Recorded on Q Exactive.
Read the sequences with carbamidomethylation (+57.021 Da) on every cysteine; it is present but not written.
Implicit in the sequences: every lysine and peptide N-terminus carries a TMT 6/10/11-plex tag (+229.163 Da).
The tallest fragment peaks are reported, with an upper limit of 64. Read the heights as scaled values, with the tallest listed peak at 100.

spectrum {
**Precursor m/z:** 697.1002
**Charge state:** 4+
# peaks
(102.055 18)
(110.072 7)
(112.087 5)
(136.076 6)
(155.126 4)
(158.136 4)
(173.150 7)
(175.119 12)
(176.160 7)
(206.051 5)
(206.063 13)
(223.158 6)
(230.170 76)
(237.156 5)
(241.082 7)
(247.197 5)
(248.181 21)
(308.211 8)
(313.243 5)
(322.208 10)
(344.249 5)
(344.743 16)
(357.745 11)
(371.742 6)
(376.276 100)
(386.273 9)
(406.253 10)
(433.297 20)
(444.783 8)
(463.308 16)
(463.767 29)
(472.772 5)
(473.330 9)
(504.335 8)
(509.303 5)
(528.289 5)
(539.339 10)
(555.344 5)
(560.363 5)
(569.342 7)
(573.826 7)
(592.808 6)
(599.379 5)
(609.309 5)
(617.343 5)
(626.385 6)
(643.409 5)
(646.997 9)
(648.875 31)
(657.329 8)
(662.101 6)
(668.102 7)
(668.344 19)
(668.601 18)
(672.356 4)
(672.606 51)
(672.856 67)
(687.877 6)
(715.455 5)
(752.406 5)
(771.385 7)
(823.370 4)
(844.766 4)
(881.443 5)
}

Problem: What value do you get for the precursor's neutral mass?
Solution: 2784.372 Da, which is the difference m/z − 1.00728 multiplied by 4.

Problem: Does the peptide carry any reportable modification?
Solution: Yes, namely phosphorylation on S6.

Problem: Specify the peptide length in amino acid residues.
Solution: 19 amino acid residues.

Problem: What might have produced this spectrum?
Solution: RSVAVS(ph)DEEEVEEEAERRK
Posterior probability: 0.99

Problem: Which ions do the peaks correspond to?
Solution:
* 102.055 = imm E
* 112.087 = imm R-NH3
* 230.170 = whole tag
* 237.156 = b2 2+
* 322.208 = b4 2+
* 344.743 = y3 2+
* 371.742 = b5 2+
* 376.276 = y1
* 386.273 = b1
* 406.253 = b6-H3PO4 2+
* 444.783 = y5 2+
* 463.767 = b7-H3PO4 2+
* 509.303 = y6 2+
* 528.289 = b8-H3PO4 2+
* 555.344 = b3-NH3
* 573.826 = y7 2+
* 592.808 = b9-H3PO4 2+
* 626.385 = b4-NH3
* 643.409 = b4
* 657.329 = b10-H3PO4 2+
* 672.606 = precursor-H3PO4 4+
* 672.856 = precursor-H3PO4 4+ isotope
* 687.877 = y9 2+
* 752.406 = y10 2+
* 771.385 = b12-H3PO4 2+
* 881.443 = y12 2+